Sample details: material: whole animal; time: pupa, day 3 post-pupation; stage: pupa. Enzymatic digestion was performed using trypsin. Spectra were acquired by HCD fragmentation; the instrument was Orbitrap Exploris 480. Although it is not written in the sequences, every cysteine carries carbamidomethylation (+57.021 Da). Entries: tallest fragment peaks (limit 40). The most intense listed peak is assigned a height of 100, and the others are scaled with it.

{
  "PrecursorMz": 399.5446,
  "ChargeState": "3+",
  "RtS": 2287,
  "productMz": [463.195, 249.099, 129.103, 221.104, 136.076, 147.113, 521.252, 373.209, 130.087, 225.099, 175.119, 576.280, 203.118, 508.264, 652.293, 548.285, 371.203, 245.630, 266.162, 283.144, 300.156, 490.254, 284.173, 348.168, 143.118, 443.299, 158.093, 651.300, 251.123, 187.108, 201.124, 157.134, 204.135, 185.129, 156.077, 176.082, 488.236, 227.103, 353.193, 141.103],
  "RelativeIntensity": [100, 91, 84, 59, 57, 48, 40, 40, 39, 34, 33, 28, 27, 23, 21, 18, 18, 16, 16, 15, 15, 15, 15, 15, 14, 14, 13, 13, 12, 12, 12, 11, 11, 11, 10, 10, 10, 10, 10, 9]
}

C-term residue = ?
K, that is, lysine.

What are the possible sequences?
(-17.03)-QHVDLIHSHK (near certain, 99%)

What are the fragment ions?
147.113: y1 +K | 284.173: y2 +H | 371.203: y3 +S | 508.264: y4 +H | 249.099: b2 +(-17.03)-QH | 348.168: b3 +V | 463.195: b4 +D | 576.280: b5 +L | 129.103: y1-H2O | 130.087: y1-NH3 | 266.162: y2-H2O | 353.193: y3-H2O | 490.254: y4-H2O | 245.630: y4-H2O 2+ | 221.104: a2 | 548.285: a5 | 225.099: HS internal

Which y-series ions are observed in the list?
y1, y2, y3 and y4.

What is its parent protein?
NIPSNAP protein (Q2F671), residues 81 to 90 (shared; other genes: 1).

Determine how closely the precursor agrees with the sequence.
We calculate m/z 399.5439, so the error is +1.8 ppm.